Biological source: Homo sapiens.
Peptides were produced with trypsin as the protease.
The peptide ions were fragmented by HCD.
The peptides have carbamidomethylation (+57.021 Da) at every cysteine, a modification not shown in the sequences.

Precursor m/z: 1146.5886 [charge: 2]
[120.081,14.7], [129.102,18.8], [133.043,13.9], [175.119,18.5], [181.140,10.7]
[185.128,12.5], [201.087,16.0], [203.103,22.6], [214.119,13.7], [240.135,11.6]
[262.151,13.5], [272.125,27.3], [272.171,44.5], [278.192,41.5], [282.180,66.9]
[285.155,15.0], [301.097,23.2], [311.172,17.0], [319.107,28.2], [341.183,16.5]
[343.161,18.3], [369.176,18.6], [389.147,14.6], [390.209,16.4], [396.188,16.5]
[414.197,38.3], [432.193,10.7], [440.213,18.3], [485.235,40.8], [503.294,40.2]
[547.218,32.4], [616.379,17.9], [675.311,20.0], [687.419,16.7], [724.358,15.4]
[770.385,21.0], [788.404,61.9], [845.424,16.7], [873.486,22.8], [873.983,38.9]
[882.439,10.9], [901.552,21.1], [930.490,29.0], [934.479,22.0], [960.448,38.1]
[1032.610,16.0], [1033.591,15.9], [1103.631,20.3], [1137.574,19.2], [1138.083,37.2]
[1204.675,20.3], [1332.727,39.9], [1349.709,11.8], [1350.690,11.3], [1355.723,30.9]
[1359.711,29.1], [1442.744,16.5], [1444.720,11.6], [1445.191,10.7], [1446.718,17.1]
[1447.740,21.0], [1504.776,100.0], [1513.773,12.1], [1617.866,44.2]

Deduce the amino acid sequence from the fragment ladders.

The precursor ion (m/z 1146.5886, charge 2+) has a neutral mass of 2291.163 Da.

y ladder, starting at 19.018 for water plus a proton, read from the C-terminus:
y1 175.119: +156.101 = R
y2 262.151: +87.032 = S
y3 390.209: +128.058 = Q
y4 503.294: +113.085 = L/I
y5 616.379: +113.085 = L/I
y6 687.419: +71.040 = A
y8 901.552: +214.133 = perhaps L/I + T (order unknown)
y10 1103.631: +202.079 = perhaps A + M, or T + T (order unknown)
y11 1204.675: +101.044 = T
y12 1332.727: +128.052 = Q
y13 1447.740: +115.013 = D
y14 1504.776: +57.036 = G
y15 1617.866: +113.090 = L/I
Gap from the last y ion to MH+: 674.30 = an open gap

b ions: N-terminus first, starting mass one proton (1.007):
b ion 319.107: +318.100 = an open gap
b ion 432.193: +113.086 = L/I
b ion 547.218: +115.025 = D
b ion 675.311: +128.093 = K
b ion 788.404: +113.093 = L/I
b ion 845.424: +57.020 = G
b ion 960.448: +115.024 = D

That gives [318.100 Da]LDKLGDQT[202.079 Da][214.133 Da]ALLQSR; these steps do not settle the rest. Mass does not tell L from I, so L stands for either.

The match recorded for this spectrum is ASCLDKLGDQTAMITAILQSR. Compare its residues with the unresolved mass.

318.100: ASC[Carbamidomethyl], 318.100 by calculation
202.079: AM, 202.078 by calculation
214.133: IT, 214.132 by calculation
Its calculated mass is 2291.161 Da, and the precursor gives 2291.163.

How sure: 99%
Peaks accounted for: 1504.776 y14; 788.404 b7; 1617.866 y15; 503.294 y4; 1332.727 y12; 873.983 y16^2 13C; 414.197 int. LGDQ; 960.448 b9; 1138.083 p-17^2; 547.218 b5; 319.107 b3; 301.097 b3-18; 873.486 y16^2; 901.552 y8; 770.385 b7-18; 1447.740 y13; 1204.675 y11; 1103.631 y10; 675.311 b6; 1137.574 p-18^2; 175.119 y1; 616.379 y5; 687.419 y6; 845.424 b8; 390.209 y3; 389.147 int. CLD; 133.043 imm C(cam); 262.151 y2; 185.128 int. AI; 432.193 b4